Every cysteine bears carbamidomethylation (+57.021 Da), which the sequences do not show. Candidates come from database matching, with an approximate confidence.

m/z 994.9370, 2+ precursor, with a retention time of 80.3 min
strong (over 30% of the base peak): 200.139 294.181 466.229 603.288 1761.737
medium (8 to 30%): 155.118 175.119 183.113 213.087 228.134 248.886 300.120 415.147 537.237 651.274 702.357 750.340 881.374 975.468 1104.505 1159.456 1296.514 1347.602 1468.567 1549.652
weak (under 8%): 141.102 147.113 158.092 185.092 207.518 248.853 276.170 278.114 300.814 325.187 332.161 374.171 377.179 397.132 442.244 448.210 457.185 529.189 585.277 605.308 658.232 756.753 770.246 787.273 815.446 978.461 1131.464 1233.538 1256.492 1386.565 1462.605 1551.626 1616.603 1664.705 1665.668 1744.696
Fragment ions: [(147.113, "y1"), (294.181, "y2"), (466.229, "y4"), (603.288, "y5"), (702.357, "y6"), (815.446, "y7"), (975.468, "y8"), (1104.505, "y9"), (1233.538, "y10"), (1347.602, "y11"), (1462.605, "y12"), (1549.652, "y13"), (1664.705, "y14"), (1761.737, "y15"), (881.374, "y15++"), (228.134, "b2"), (325.187, "b3"), (1386.565, "b12"), (276.170, "y2-H2O"), (585.277, "y5-H2O"), (1744.696, "y15-NH3"), (200.139, "a2"), (185.092, "int. PD-CO"), (213.087, "int. PD"), (300.120, "int. PDS"), (415.147, "int. PDSD"), (457.185, "int. HGDF"), (529.189, "int. PDSDN"), (658.232, "int. PDSDNE")]
Interpretation: NLPDSDNEECLVHGDFK 0.99
Mass error: +0.6 ppm
Share of listed intensity explained: 66%
Cleavages seen: 14 of 16
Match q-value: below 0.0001
Source protein: Acyl-CoA dehydrogenase family member 11 (Acad11, B3DMA2)
Taxon: Rattus norvegicus
Measured neutral mass: 1987.859 Da
Residues whose order the peaks leave open: N1-L2, G14-D15

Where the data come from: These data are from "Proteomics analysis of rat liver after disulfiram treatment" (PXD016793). The biological source of the sample is Rattus norvegicus. Sample details: strain: Sprague-Dawley; material: liver; treatment: disulfiram; dose: 100 mg/kg body weight; medium: standard diet; time: 12 weeks. Enzymatic digestion was performed using trypsin. Data were collected with HCD fragmentation on Q Exactive.